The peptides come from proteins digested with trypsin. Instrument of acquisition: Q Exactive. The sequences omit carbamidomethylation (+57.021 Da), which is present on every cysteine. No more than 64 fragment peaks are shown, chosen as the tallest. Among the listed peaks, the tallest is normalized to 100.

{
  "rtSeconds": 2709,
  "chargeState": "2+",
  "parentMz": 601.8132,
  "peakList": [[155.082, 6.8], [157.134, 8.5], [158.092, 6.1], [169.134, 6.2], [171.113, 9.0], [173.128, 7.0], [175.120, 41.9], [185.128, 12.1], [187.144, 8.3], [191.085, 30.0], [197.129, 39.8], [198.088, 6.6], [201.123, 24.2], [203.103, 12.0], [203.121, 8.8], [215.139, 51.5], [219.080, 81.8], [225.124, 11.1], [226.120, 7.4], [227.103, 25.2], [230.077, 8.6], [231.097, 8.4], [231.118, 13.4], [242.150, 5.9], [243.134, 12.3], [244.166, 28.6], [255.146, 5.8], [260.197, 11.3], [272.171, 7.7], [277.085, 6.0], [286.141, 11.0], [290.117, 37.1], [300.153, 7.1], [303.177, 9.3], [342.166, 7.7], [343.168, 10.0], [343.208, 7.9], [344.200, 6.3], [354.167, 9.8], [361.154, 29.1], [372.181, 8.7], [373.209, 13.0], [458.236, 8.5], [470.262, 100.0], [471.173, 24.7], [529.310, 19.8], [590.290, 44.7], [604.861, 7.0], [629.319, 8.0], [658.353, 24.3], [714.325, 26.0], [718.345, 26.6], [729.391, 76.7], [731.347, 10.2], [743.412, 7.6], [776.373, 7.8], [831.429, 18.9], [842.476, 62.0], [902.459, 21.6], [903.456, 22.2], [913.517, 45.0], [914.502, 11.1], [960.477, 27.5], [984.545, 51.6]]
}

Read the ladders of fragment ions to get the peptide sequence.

Converting the precursor at m/z 601.8132 (2+) to neutral mass gives 1201.612 Da.

y ladder from the C-terminus, baseline water + proton = 19.018:
y1 175.120: +156.102 = R
y2 272.171: +97.051 = P
y3 343.208: +71.037 = A
y5 529.310: +186.102 = possibly S + V (order not shown)
y6 658.353: +129.043 = E
y7 729.391: +71.038 = A
y8 842.476: +113.085 = L/I
y9 913.517: +71.041 = A
y10 984.545: +71.028 = A
Subtracting the last y ion from MH+: 218.07 = possibly A + M(+15.99), or M + S (order not shown)

b ladder, starting at 1.007 for a proton, read from the N-terminus:
b2 219.080: +218.073 = possibly A + M(+15.99), or M + S (order not shown)
b3 290.117: +71.037 = A
b4 361.154: +71.037 = A

Combined: (218.073 Da)AALAE(186.102 Da)APR. These steps give only the mass of each gap. I and L are not distinguished.

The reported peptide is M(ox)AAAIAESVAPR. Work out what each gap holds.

218.073 = M(ox)A (calculated 218.073)
186.102 = SV (calculated 186.100)
Calculated mass 1201.613 Da; observed 1201.612 Da.

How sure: 0.99
Peak annotations: 219.080 b2, 729.391 y7, 842.476 y8, 984.545 y10, 913.517 y9, 175.120 y1, 290.117 b3, 191.085 a2, 361.154 b4, 658.353 y6, 529.310 y5, 343.208 y3, 272.171 y2, 226.120 b3-CH4SO, 155.082 b2-CH4SO, 158.092 y1-NH3, 255.146 y2-NH3